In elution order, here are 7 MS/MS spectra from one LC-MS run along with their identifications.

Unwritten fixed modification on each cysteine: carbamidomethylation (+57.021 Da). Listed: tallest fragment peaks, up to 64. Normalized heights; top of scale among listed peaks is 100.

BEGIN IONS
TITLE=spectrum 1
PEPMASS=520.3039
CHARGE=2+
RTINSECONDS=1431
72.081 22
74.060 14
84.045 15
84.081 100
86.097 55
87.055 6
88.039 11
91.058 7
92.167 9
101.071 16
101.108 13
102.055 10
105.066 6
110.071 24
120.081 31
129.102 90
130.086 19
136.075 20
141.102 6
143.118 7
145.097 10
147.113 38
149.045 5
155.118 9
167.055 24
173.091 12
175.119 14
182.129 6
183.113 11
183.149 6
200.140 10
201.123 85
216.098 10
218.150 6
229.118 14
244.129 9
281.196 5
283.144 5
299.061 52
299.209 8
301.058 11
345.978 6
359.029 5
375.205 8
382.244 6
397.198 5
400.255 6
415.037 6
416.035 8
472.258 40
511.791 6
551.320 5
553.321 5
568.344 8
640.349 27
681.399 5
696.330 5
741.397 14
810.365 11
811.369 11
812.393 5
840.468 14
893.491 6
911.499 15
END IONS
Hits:
1) KAVTPAPPMK (99%)
Assigned peaks:
ion	m/z
K-NH3 immonium	84.081
y(1)-H2O	129.102
y(4)	472.258
y(1)	147.113
y(6)	640.349
V immonium	72.081
y(1)-NH3	130.086
y(9)	911.499
y(7)	741.397
T immonium	74.060
y(8)	840.468
a(1)	101.108
b(2)-NH3	183.113
b(2)	200.140
b(3)	299.209
b(6)	568.344
y(3)	375.205
b(4)-H2O	382.244
b(4)	400.255
b(2)-H2O	182.129
p-NH3 2+	511.791
b(9)	893.491
b(6)-NH3	551.320
b(3)-H2O	281.196

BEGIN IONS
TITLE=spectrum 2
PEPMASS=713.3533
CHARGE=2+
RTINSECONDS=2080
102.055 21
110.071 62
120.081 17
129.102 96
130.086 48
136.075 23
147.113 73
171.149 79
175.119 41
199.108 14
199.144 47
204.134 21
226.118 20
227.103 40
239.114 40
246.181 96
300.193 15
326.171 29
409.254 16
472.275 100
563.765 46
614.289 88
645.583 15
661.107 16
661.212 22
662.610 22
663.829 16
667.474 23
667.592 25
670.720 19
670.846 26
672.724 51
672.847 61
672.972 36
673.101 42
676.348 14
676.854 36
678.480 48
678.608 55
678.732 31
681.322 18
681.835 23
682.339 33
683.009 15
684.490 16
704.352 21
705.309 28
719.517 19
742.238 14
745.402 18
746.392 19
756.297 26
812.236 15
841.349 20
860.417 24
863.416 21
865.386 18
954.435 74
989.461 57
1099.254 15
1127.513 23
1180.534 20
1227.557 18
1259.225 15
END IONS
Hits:
1) VVTHEDCIPEVK (99%)
Assigned peaks:
ion	m/z
y(4)	472.275
y(2)	246.181
y(1)-H2O	129.102
y(10) 2+	614.289
a(2)	171.149
b(8)	954.435
y(1)	147.113
H immonium	110.071
y(8)	989.461
y(1)-NH3	130.086
b(2)	199.144
y(9) 2+	563.765
internal-TH	239.114
internal-PE	227.103
internal-PEV	326.171
y(7)	860.417
E immonium	102.055
p-H2O 2+	704.352
b(10)	1180.534
b(7)	841.349
b(6)	681.322
y(6)	745.402
y(10)	1227.557
y(11) 2+	663.829
b(3)	300.193
internal-PE-CO	199.108

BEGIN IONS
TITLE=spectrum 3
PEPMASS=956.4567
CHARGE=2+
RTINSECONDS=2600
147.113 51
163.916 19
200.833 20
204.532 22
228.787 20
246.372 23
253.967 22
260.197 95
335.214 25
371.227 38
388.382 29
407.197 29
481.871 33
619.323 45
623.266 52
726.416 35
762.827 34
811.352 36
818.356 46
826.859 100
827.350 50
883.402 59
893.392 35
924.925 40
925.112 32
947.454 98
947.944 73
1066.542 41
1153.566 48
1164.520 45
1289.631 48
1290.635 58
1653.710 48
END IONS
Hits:
1) KYDTDHSGFIETEELK (90%)
Assigned peaks:
ion	m/z
b(14) 2+	826.859
p-H2O 2+	947.454
y(2)	260.197
p-NH3 2+	947.944
b(15) 2+	883.402
y(11) 13C	1290.635
b(5)	623.266
y(1)	147.113
y(11)	1289.631
b(14)-NH3 2+	818.356
b(10)	1164.520
y(5)	619.323
y(3)-H2O	371.227
b(3)	407.197

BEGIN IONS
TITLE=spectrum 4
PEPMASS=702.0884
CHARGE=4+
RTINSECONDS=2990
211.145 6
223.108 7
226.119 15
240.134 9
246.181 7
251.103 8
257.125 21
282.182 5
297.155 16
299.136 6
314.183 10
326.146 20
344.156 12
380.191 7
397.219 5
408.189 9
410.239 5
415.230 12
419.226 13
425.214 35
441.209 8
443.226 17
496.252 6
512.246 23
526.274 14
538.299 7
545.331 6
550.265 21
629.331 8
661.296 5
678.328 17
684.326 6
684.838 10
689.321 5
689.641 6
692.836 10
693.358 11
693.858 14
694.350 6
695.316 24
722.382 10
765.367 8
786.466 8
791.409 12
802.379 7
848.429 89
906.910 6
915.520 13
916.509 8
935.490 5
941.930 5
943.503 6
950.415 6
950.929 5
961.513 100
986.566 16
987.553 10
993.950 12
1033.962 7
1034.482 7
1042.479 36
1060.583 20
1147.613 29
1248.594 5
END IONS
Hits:
1) APQSGAPLPSSGNEQHSSASIFEHVDR (90%)
Assigned peaks:
ion	m/z
y(19) 2+	1042.479
y(19) 3+	695.316
b(6)	512.246
b(3)	297.155
internal-GAP	226.119
y(4)	526.274
internal-ASIF	419.226
y(18) 2+	993.950
internal-QSGA	344.156
y(12) 2+	692.836
b(8)	722.382
b(5)	441.209
y(21) 3+	765.367
y(19)-NH3 2+	1033.962
y(6)	802.379
y(16) 2+	906.910
y(17) 2+	950.415
y(12)-NH3 2+	684.326
y(17)-NH3 2+	941.930
internal-APL	282.182

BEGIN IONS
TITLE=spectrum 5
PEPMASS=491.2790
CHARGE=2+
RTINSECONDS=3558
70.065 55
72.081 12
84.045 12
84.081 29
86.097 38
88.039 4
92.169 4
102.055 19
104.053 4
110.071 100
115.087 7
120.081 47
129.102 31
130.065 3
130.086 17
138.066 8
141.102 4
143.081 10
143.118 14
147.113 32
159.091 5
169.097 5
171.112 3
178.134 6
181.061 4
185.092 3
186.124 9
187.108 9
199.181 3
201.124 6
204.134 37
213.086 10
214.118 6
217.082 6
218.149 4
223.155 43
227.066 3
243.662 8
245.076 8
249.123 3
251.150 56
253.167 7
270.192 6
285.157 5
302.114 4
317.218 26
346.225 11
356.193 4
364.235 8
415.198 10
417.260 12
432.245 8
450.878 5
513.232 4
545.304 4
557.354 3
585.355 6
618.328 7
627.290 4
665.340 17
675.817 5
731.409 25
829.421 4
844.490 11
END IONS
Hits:
1) HLLWDLGK (99%)
Assigned peaks:
ion	m/z
H immonium	110.071
b(2)	251.150
a(2)	223.155
L/I immonium	86.097
y(2)	204.134
y(1)	147.113
y(1)-H2O	129.102
K-NH3 immonium	84.081
y(3)	317.218
y(6)	731.409
y(1)-NH3	130.086
b(5)	665.340
internal-LG-CO	143.118
y(7)	844.490
b(3)-H2O	346.225
internal-LWD	415.198
y(2)-H2O	186.124
y(2)-NH3	187.108
y(4)	432.245
b(3)	364.235
y(5)	618.328
W immonium	159.091
internal-WD	302.114
D immonium	88.039
internal-LG	171.112

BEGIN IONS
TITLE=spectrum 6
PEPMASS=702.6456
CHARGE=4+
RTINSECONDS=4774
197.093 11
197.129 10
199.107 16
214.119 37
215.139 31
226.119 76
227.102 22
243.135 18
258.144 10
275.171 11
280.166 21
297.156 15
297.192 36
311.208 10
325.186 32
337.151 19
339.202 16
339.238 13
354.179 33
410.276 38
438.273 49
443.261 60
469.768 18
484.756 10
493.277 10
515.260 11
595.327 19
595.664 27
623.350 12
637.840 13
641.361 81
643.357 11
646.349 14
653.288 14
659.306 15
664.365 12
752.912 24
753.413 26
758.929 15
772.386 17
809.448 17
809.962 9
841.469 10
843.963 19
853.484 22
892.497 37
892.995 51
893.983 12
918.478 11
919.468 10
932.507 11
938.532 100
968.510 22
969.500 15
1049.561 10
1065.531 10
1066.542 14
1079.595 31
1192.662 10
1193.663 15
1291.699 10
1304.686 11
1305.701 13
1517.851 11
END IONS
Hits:
1) GPAVLPEPLKPQAAFPQQPSLPTPAQK (90%)
Assigned peaks:
ion	m/z
y(9)	938.532
y(6)	641.361
b(3)	226.119
y(4)	443.261
b(5)	438.273
a(5)	410.276
a(4)	297.192
internal-PQQ	354.179
b(4)	325.186
y(9) 2+	469.768
internal-PQA	297.156
b(15) 2+	758.929
y(12) 2+	646.349
y(12)-NH3 2+	637.840
internal-PLK	339.238
b(7)	664.365
y(6)-H2O	623.350
y(2)	275.171
internal-PQAAF	515.260
y(12)	1291.699
y(8)	841.469
y(10)-NH3	1049.561
y(2)-NH3	258.144

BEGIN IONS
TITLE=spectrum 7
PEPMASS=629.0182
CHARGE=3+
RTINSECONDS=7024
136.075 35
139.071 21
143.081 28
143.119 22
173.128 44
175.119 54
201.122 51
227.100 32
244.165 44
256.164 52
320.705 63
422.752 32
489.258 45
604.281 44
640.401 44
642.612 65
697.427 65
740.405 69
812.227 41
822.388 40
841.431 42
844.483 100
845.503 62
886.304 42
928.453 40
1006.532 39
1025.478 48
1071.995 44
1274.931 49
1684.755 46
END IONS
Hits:
1) LPSISDLDSIFGPVLSPK (90%)
Assigned peaks:
ion	m/z
y(8)	844.483
y(7)	697.427
y(6) 2+	320.705
y(2)	244.165
y(6)	640.401
b(8)	841.431
b(9)	928.453
y(8) 2+	422.752

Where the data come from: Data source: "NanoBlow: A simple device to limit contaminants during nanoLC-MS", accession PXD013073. The sample was taken from Mus musculus. Recorded for this sample: material: brain tryptic digest; dose: 100 ng peptide injected. Protein cleavage by trypsin. For these measurements the instrument was Q Exactive and fragmentation was done by HCD.